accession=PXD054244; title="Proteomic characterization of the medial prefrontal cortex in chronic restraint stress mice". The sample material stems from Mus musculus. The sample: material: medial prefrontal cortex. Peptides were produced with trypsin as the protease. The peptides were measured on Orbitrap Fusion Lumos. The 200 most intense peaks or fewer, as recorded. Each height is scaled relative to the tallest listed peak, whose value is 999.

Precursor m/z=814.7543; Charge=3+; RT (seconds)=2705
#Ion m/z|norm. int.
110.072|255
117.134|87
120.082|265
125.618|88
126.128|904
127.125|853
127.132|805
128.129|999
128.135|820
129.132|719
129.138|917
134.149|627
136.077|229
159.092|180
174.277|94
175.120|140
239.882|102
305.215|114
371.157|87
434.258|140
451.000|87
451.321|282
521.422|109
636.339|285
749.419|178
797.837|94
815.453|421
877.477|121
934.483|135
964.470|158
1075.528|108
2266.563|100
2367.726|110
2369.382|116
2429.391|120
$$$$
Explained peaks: 451.321 y1 | 434.258 b1 | 636.339 b3 | 749.419 b4 | 877.477 b5 | 110.072 imm H | 120.082 imm F | 136.077 imm Y | 305.215 intact tag | 126.128 reporter | 127.125 reporter | 127.132 reporter | 128.129 reporter | 128.135 reporter | 129.132 reporter | 129.138 reporter | 134.149 reporter
Sequence: (tmtpro)-EAMIQGYNFGFEYHK(tmtpro)
Confidence in the match: 90%
Elemental formula: C101[13C]14H166N22[15N]4O30S; Calculated monoisotopic mass: 2441.2335 Da; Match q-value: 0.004; Stretches of unproven order: A2-M3, G6-H14